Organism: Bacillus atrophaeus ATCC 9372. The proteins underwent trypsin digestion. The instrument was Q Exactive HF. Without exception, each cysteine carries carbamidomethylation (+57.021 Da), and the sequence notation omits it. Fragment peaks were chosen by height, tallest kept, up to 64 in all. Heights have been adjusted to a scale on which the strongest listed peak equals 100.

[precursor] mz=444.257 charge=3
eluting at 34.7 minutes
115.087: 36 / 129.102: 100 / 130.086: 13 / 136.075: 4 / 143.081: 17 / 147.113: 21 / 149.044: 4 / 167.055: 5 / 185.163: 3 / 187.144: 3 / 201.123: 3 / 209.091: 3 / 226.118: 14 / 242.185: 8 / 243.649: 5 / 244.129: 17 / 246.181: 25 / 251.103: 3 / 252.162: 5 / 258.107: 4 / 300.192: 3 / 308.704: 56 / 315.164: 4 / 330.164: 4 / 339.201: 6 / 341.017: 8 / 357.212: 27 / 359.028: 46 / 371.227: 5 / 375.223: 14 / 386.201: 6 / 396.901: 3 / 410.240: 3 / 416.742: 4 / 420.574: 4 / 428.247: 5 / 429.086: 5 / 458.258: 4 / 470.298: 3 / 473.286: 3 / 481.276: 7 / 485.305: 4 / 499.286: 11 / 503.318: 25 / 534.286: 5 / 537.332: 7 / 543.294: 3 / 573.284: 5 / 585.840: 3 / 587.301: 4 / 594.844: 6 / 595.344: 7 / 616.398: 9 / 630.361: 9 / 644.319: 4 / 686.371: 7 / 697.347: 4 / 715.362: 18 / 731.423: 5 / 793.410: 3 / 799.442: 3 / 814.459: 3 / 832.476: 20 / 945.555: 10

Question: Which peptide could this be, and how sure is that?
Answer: AADKITDLKEVK, 99%

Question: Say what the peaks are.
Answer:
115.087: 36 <a2> / 129.102: 100 <y1-H2O> / 130.086: 13 <y1-NH3> / 136.075: 4 <?> / 143.081: 17 <b2> / 147.113: 21 <y1> / 149.044: 4 <?> / 167.055: 5 <?> / 185.163: 3 <?> / 187.144: 3 <?> / 201.123: 3 <?> / 209.091: 3 <?> / 226.118: 14 <?> / 242.185: 8 <internal KI> / 243.649: 5 <y4-NH3++> / 244.129: 17 <internal DK> / 246.181: 25 <y2> / 251.103: 3 <?> / 252.162: 5 <y4++> / 258.107: 4 <b3> / 300.192: 3 <y5-NH3++> / 308.704: 56 <y5++> / 315.164: 4 <internal ADK> / 330.164: 4 <internal ITD> / 339.201: 6 <?> / 341.017: 8 <?> / 357.212: 27 <y3-H2O> / 359.028: 46 <?> / 371.227: 5 <internal LKE> / 375.223: 14 <y3> / 386.201: 6 <b4> / 396.901: 3 <y10+++> / 410.240: 3 <?> / 416.742: 4 <y7++> / 420.574: 4 <y11+++> / 428.247: 5 <internal ADKI> / 429.086: 5 <?> / 458.258: 4 <internal DKIT> / 470.298: 3 <internal LKEV> / 473.286: 3 <y8++> / 481.276: 7 <b5-H2O> / 485.305: 4 <y4-H2O> / 499.286: 11 <b5> / 503.318: 25 <y4> / 534.286: 5 <b10-H2O++> / 537.332: 7 <y9++> / 543.294: 3 <b10++> / 573.284: 5 <?> / 585.840: 3 <y10-H2O++> / 587.301: 4 <?> / 594.844: 6 <y10++> / 595.344: 7 <y10++ iso1> / 616.398: 9 <y5> / 630.361: 9 <y11++> / 644.319: 4 <?> / 686.371: 7 <?> / 697.347: 4 <b7-H2O> / 715.362: 18 <b7> / 731.423: 5 <y6> / 793.410: 3 <?> / 799.442: 3 <?> / 814.459: 3 <y7-H2O> / 832.476: 20 <y7> / 945.555: 10 <y8>